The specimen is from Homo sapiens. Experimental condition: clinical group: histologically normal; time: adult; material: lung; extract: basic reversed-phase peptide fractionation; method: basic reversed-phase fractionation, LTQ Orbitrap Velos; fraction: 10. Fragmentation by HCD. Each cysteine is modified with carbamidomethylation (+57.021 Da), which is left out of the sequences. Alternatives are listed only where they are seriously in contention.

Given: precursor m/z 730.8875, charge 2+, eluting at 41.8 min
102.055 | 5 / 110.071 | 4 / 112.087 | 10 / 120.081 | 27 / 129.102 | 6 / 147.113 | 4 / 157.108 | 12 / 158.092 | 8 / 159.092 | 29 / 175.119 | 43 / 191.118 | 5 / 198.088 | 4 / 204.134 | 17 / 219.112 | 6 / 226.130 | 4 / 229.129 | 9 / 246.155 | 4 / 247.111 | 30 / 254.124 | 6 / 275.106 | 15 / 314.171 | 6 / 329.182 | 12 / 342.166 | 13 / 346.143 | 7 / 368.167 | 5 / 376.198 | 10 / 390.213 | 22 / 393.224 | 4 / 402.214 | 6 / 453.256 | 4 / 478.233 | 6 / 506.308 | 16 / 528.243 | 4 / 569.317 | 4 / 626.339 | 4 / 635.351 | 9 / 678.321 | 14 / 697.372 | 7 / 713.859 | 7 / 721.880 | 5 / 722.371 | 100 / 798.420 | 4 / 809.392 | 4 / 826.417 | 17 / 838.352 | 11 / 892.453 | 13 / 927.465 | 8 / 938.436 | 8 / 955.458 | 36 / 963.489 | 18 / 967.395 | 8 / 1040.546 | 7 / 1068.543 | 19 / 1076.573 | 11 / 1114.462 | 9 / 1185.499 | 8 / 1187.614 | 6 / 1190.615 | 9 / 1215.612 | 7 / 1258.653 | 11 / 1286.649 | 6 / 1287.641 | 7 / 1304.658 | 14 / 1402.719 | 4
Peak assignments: 175.119 (y1) | 246.155 (y2) | 393.224 (y3) | 506.308 (y4) | 635.351 (y5) | 892.453 (y8) | 963.489 (y9) | 1076.573 (y10) | 1190.615 (y11) | 1304.658 (y12) | 569.317 (b5) | 626.339 (b6) | 697.372 (b7) | 826.417 (b8) | 955.458 (b9) | 478.233 (b9++) | 1068.543 (b10) | 1215.612 (b11) | 1286.649 (b12) | 157.108 (y1-H2O) | 158.092 (y1-NH3) | 229.129 (y2-NH3) | 376.198 (y3-NH3) | 1287.641 (y12-NH3) | 254.124 (b2-NH3) | 368.167 (b3-NH3) | 809.392 (b8-NH3) | 938.436 (b9-NH3) | 798.420 (a8) | 927.465 (a9) | 1040.546 (a10) | 1187.614 (a11) | 1258.653 (a12) | 721.880 (precursor-H2O++) | 722.371 (precursor-NH3++) | 191.118 (int. FA-CO) | 219.112 (int. FA) | 102.055 (Imm-E) | 112.087 (Imm-R-NH3) | 120.081 (Imm-F)
Best match: RNNLAGAEELFAR (prob. 99%)
Modifications: none | Formula: C62H101N21O20 | Calculated monoisotopic mass: 1459.7532 Da | Matched intensity: 67% | Cleavages seen: 12 of 12 | Protein match: Clathrin heavy chain 1 (CLTC, Q00610) | Protein's organism: Homo sapiens | Order not shown by the fragments: none